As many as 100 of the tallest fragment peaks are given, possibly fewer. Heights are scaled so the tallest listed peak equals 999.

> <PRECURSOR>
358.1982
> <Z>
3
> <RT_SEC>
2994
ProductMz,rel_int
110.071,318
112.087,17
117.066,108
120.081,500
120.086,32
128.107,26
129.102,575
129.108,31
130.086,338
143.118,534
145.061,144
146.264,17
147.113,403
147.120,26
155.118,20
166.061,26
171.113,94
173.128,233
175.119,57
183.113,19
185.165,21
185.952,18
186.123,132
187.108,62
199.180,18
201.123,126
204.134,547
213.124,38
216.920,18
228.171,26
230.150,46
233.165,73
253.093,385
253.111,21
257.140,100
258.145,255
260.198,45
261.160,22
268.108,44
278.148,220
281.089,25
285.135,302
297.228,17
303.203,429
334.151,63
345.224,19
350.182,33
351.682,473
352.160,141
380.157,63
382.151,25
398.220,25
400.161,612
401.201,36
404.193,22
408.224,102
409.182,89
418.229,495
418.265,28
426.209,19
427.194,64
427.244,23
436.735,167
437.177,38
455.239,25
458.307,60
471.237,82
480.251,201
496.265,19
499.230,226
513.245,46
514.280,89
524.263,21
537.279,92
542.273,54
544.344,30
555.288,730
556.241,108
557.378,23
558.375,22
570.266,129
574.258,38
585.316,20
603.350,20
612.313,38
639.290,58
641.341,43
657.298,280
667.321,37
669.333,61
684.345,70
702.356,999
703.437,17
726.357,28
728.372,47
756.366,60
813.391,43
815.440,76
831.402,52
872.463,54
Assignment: ISGIFHDVGK (99%)
PTMs: none
Formula: C49H77N13O14
Monoisotopic mass: 1071.5713 Da
Explained intensity: 81%
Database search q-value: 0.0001
Protein match: Stage 0 sporulation protein A homolog (GQ588_13725, A0A857DLD9)
Location: 354-363
Organism: Dehalobacter restrictus
Measured neutral mass: 1071.573 Da
Order not fixed by the main ion series: none
Ion assignments: H immonium at 110.071, internal SG-CO at 117.066, F immonium at 120.081, y1-H2O at 129.102, y1-NH3 at 130.086, internal GI-CO at 143.118, internal SG at 145.061, y1 at 147.113, internal GI at 171.113, a2 at 173.128, b2-H2O at 183.113, y2-H2O at 186.123, y2-NH3 at 187.108, b2 at 201.123, y2 at 204.134, a3 at 230.150, internal IF-CO at 233.165, internal HD at 253.093, internal FH-CO at 257.140, b3 at 258.145, internal IF at 261.160, y5^2 at 278.148, internal FH at 285.135, y3 at 303.203, y6^2 at 351.682, internal HDV at 352.160, internal IFH at 398.220, internal FHD at 400.161, y4-NH3 at 401.201, y7^2 at 408.224, internal HDVG at 409.182, y4 at 418.229, y8^2 at 436.735, internal GIFH at 455.239, y9^2 at 480.251, internal FHDV at 499.230, internal IFHD at 513.245, y5-H2O at 537.279, y5 at 555.288, y6-H2O at 684.345, y6 at 702.356, y7 at 815.440, y8 at 872.463

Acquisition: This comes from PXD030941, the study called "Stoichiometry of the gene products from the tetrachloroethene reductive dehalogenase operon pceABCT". The sample derives from Dehalobacter restrictus. The digest was prepared with trypsin. Spectra were recorded on Orbitrap Exploris 480 using HCD fragmentation.